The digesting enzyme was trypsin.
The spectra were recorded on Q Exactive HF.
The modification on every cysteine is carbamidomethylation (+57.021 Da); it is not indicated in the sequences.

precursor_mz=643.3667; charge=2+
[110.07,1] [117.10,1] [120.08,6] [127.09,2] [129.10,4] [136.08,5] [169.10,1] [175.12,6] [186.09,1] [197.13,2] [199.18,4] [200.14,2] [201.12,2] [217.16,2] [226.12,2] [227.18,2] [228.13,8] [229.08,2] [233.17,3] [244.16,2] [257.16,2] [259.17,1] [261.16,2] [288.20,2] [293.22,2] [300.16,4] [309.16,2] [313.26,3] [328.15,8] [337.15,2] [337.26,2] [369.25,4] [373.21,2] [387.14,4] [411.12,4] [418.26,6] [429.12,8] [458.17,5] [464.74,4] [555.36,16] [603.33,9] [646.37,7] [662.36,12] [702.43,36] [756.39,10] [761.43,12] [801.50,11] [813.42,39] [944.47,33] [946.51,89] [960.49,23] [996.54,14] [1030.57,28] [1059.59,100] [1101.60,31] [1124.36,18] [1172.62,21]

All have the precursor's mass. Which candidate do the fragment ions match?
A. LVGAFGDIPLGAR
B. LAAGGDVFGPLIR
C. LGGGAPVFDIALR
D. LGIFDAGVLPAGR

The answer is LAAGGDVFGPLIR, option B. Totals of matched b and y ions: 2 for A, 8 for B, 4 for C and 2 for D.

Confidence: 99%
Marked peaks:
- 702.43: y_6
- 1101.60: y_11
- 1030.57: y_10
- 1172.62: y_12
- 555.36: y_5
- 801.50: y_7
- 120.08: Imm-F
- 175.12: y_1
- 288.20: y_2
- 186.09: internal-AGG